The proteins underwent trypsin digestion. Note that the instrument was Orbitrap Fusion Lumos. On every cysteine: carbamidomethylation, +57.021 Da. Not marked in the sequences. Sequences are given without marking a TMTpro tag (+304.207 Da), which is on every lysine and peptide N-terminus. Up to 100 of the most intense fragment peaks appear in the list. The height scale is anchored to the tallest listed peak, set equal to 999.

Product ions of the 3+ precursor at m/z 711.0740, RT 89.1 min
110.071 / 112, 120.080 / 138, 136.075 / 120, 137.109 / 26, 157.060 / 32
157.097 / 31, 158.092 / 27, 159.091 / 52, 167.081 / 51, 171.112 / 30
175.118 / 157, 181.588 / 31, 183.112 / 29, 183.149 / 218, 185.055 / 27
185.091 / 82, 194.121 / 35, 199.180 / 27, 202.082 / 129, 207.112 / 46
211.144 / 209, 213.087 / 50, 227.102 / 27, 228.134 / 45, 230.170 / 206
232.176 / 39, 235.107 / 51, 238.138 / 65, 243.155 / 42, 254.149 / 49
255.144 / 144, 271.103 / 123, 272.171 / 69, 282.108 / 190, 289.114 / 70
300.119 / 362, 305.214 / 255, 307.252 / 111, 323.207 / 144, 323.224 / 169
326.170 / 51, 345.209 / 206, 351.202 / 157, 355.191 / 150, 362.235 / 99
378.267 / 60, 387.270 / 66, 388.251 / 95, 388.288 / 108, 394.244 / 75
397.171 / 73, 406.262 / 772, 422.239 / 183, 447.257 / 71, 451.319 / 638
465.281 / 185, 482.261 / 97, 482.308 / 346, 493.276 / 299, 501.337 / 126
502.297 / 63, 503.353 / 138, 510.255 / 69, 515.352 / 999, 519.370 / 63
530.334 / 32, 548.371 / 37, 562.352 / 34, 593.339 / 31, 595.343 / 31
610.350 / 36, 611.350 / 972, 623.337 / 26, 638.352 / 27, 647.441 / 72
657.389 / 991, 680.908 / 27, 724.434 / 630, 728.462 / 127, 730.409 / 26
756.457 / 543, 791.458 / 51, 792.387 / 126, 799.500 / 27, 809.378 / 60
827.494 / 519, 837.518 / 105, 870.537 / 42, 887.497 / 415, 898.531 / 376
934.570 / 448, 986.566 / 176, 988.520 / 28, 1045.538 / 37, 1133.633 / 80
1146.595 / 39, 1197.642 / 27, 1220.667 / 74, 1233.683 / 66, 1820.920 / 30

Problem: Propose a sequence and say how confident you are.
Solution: {"TPPGVAAPSDPLLCK": "very high, 99%"}

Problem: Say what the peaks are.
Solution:
internal-GVA 228.134
internal-PGV 254.149
internal-PSD-H2O 282.108
internal-PSD 300.119
whole tag 305.214
internal-DPL 326.170
internal-PPGV 351.202
a1 378.267
internal-PSDP 397.171
b1 406.262
internal-PPGVA 422.239
y1 451.319
internal-PPGVAA 493.276
internal-PSDPL 510.255
y2-H2O 593.339
y2 611.350
internal-PSDPLL 623.337
b4 657.389
y3 724.434
a5 728.462
b5 756.457
a6 799.500
b6 827.494
y4 837.518
a7 870.537
b7 898.531
y5 934.570
b10 1197.642
y8 1233.683
Likely interfering peptide: ATISNPVTGALETVHYR/3 at m/z 711.73, with y1 175.118, b5 791.458, y8 988.520, y9 1045.538, y10 1146.595